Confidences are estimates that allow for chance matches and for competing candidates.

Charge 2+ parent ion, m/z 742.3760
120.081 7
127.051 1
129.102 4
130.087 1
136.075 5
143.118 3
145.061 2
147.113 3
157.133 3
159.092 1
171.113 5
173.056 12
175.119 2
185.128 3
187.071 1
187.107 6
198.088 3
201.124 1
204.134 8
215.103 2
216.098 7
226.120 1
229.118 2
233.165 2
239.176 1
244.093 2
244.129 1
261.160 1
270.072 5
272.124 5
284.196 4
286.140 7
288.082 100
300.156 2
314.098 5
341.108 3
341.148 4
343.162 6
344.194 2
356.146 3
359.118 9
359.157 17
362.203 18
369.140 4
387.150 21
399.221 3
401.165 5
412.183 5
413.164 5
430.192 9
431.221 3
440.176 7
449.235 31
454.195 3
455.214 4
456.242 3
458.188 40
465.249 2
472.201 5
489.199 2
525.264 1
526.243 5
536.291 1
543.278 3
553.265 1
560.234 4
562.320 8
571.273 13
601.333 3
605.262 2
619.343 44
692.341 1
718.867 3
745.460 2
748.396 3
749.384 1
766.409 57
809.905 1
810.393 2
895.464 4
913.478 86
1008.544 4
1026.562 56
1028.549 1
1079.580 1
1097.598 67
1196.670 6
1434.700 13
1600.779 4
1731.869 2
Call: DGDVALFFGLSGTGK (prob. 99%)
PTMs: none; Molecular formula: C67H102N16O22; Calculated mass: 1482.7355 Da; Precursor error: +1.3 ppm; Share of listed intensity explained: 86%; Backbone bonds with an ion: 12 of 14; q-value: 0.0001; Measured neutral mass: 1482.737 Da; Residues whose order the peaks leave open: D1-G2, G12-T13
Ion assignments:
120.081  Imm-F
129.102  y(1)-H2O
130.087  y(1)-NH3
143.118  int. VA-CO
145.061  a(2)
147.113  y(1)
157.133  int. AL-CO
171.113  int. VA
173.056  b(2)
185.128  int. AL
187.107  y(2)-NH3
198.088  int. GTG-H2O
201.124  int. LS
204.134  y(2)
215.103  int. DV
216.098  int. GTG
233.165  int. LF-CO
261.160  int. LF
270.072  b(3)-H2O
272.124  int. GDV
284.196  int. VAL
286.140  int. DVA
288.082  b(3)
343.162  int. GDVA
344.194  y(4)-H2O
359.157  a(4)
362.203  y(4)
369.140  b(4)-H2O
387.150  b(4)
399.221  int. DVAL
430.192  a(5)
431.221  y(5)-H2O
440.176  b(5)-H2O
449.235  y(5)
458.188  b(5)
465.249  int. LFFG
543.278  a(6)
553.265  b(6)-H2O
562.320  y(6)
571.273  b(6)
601.333  y(7)-H2O
619.343  y(7)
748.396  y(8)-H2O
749.384  y(8)-NH3
766.409  y(8)
895.464  y(9)-H2O
913.478  y(9)
1008.544  y(10)-H2O
1026.562  y(10)
1079.580  y(11)-H2O
1097.598  y(11)
1196.670  y(12)

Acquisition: organism=Arabidopsis thaliana. The sample: strain: Col-0; material: root; treatment: biotin 150 µM, 1 h; extract: streptavidin pull-down of biotinylated proteins. Digestion enzyme: trypsin. Data were collected on Q Exactive HF. The software merged each recognised isotope cluster into one peak at charge 1.